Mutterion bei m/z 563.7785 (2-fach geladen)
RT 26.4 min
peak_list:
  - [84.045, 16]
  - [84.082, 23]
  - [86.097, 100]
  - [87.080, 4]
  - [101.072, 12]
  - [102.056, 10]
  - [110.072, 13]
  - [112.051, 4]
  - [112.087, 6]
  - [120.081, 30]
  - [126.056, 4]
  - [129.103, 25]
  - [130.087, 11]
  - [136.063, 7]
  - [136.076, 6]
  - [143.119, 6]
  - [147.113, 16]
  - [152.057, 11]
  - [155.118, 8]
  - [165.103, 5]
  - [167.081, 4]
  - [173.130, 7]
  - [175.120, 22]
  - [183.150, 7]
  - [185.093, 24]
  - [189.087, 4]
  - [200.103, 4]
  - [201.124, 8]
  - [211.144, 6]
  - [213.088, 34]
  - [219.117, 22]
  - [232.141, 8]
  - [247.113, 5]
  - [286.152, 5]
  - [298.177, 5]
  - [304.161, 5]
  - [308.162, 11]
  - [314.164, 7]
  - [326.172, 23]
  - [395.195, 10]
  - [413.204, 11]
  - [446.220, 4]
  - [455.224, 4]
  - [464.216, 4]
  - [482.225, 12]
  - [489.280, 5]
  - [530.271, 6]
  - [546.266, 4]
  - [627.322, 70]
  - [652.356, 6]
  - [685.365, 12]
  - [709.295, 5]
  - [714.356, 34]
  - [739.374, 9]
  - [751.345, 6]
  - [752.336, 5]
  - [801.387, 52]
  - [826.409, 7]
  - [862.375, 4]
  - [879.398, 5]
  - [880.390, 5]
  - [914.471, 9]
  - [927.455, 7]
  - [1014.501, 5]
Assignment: DPLSSPGGPGSR
Match confidence: 99%
Modified residues: none
Matched intensity: 56%
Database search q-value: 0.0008
Source protein: Echinoderm microtubule-associated protein-like 3 (EML3, Q32P44)
Species: Homo sapiens
Assigned peaks: 175.120 (y1) | 530.271 (y6) | 627.322 (y7) | 314.164 (y7++) | 714.356 (y8) | 801.387 (y9) | 914.471 (y10) | 213.088 (b2) | 326.172 (b3) | 413.204 (b4) | 308.162 (b3-H2O) | 395.195 (b4-H2O) | 482.225 (b5-H2O) | 185.093 (a2) | 298.177 (a3) | 173.130 (internal LS-CO) | 183.150 (internal PL-CO) | 201.124 (internal LS) | 211.144 (internal PL) | 86.097 (immonium L/I) | 112.087 (immonium R-NH3)

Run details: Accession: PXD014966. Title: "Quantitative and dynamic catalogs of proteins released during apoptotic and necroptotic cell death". The sample was sourced from Homo sapiens. Digest: trypsin. Fragmentation = HCD.